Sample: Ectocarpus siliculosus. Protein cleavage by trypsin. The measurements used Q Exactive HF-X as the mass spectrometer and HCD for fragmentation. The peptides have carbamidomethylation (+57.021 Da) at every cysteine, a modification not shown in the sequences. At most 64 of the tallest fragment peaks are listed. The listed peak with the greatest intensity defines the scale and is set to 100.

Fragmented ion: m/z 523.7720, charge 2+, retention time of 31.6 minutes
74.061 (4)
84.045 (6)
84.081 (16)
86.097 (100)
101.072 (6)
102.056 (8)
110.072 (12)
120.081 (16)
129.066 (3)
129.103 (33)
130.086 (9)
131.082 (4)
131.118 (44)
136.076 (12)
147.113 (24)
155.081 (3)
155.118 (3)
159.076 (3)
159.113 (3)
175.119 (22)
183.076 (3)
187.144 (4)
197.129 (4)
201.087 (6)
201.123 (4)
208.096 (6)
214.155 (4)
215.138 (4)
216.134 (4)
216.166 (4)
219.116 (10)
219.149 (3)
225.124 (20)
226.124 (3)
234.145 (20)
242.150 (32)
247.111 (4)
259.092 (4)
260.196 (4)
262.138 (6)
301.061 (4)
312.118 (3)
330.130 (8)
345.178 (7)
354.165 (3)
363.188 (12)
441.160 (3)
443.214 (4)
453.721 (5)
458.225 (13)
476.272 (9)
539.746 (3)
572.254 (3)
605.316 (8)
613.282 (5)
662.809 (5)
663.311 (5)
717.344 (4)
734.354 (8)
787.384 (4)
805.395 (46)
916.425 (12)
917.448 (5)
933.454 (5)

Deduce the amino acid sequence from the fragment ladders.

Taking the precursor at m/z 523.7720 with its charge of 2+, we get a neutral mass of 1045.529 Da.

From a start of water plus a proton (19.018), the y ions read from the C-terminal end:
y1 147.113: +128.095 = K
y2 234.145: +87.032 = S
y3 363.188: +129.043 = E
y4 476.272: +113.084 = L/I
y5 605.316: +129.044 = E
y6 734.354: +129.038 = E
y7 805.395: +71.041 = A
y8 933.454: +128.059 = Q
How far from the last y ion to MH+? 113.08 = L/I

LQAEELESK is the matched peptide, and its calculated mass is 1045.529 Da. Telling L from I takes more than these masses.

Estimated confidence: 99%
Peak annotations:
84.045 Imm-E-H2O
84.081 Imm-K-NH3
86.097 Imm-L/I
101.072 Imm-Q
102.056 Imm-E
129.103 y1-H2O
130.086 y1-NH3
147.113 y1
183.076 internal-AE-H2O
201.087 internal-AE
214.155 a2
216.134 y2-H2O
225.124 b2-NH3
234.145 y2
242.150 b2
259.092 internal-EE
312.118 internal-AEE-H2O
330.130 internal-AEE
345.178 y3-H2O
363.188 y3
443.214 internal-AEEL
458.225 y8-H2O++
476.272 y4
605.316 y5
734.354 y6
787.384 y7-H2O
805.395 y7
916.425 y8-NH3
933.454 y8